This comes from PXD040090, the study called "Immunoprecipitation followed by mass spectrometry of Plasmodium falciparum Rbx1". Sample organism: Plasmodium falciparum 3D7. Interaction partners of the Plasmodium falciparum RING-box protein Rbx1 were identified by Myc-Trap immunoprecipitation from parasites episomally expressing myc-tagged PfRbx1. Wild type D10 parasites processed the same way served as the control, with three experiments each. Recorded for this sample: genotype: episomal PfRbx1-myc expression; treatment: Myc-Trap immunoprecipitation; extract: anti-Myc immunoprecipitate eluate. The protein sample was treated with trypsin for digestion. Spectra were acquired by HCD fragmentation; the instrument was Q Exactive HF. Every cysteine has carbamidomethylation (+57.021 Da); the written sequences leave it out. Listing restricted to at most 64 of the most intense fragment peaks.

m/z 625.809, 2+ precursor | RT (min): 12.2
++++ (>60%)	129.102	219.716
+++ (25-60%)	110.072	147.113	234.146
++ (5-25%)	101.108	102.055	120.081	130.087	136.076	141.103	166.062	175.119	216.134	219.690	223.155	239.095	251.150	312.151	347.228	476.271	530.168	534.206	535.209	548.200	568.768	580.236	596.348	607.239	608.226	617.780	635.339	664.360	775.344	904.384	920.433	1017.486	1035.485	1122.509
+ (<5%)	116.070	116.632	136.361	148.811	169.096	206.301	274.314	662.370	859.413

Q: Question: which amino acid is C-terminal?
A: Lysine (K)

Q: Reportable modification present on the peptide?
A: No, none to report.

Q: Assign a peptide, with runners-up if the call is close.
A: KSDEESVEISK
Conf.: confident
Alternative assignments: -

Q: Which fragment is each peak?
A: 147.113 is y1, 234.146 is y2, 347.228 is y3, 476.271 is y4, 662.370 is y6, 1035.485 is y9, 1122.509 is y10, 216.134 is b2, 775.344 is b7, 904.384 is b8, 129.102 is y1-H2O, 130.087 is y1-NH3, 101.108 is a1, 102.055 is imm E

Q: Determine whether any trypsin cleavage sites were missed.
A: 1, C-terminal to K1.

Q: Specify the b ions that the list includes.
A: b2, b7 and b8.